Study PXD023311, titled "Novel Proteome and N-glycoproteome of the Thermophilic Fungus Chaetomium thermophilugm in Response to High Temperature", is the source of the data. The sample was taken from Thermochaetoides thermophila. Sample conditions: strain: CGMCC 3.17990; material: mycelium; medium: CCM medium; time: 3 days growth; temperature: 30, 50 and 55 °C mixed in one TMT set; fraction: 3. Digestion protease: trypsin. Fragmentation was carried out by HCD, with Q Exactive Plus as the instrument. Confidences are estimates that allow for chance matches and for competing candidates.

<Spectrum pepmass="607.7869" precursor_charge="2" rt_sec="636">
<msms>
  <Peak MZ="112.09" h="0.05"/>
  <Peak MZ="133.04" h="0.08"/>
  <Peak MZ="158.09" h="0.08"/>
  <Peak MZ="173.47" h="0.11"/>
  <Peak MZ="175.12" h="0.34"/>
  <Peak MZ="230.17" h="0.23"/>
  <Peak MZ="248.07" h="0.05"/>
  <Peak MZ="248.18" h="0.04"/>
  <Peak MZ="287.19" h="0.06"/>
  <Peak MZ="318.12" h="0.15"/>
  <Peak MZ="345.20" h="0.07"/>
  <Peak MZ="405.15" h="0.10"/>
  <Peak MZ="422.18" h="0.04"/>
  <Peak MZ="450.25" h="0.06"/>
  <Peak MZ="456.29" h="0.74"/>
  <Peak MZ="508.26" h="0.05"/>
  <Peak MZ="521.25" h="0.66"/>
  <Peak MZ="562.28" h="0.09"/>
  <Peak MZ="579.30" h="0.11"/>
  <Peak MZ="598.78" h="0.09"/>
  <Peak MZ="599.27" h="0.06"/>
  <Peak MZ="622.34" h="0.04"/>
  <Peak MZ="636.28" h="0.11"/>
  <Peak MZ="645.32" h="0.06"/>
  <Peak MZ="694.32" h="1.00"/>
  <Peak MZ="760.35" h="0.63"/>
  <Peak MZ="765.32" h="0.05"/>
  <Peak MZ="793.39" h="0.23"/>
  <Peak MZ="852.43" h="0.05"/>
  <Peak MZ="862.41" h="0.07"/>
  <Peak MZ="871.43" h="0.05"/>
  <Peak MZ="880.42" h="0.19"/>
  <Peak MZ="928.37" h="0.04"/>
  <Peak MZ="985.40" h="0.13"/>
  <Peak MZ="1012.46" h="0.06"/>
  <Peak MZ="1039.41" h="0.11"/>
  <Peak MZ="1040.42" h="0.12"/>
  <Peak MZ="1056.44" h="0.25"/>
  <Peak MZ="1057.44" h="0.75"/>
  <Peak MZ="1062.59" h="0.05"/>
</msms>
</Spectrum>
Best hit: (tmt)-GYEDVSC(cam)R
Match confidence: high, 99%
Theoretical neutral mass: 1213.5600 Da; Matched intensity: 53%; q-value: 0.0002; Protein match: Rhodopsin family protein (CTHT_0058970, G0SD00); Stretches of unproven order: none
Peaks accounted for: 112.09 (R-NH3 immonium), 133.04 (C(cam) immonium), 158.09 (y1-NH3), 175.12 (y1), 230.17 (tag ion), 248.07 (int(SC(cam))), 287.19 (b1), 318.12 (y2-NH3), 405.15 (y3-NH3), 422.18 (y3), 450.25 (b2), 521.25 (y4), 579.30 (b3), 598.78 (p-H2O++), 599.27 (p-NH3++), 636.28 (y5), 694.32 (b4), 765.32 (y6), 793.39 (b5), 852.43 (a6), 862.41 (b6-H2O), 880.42 (b6)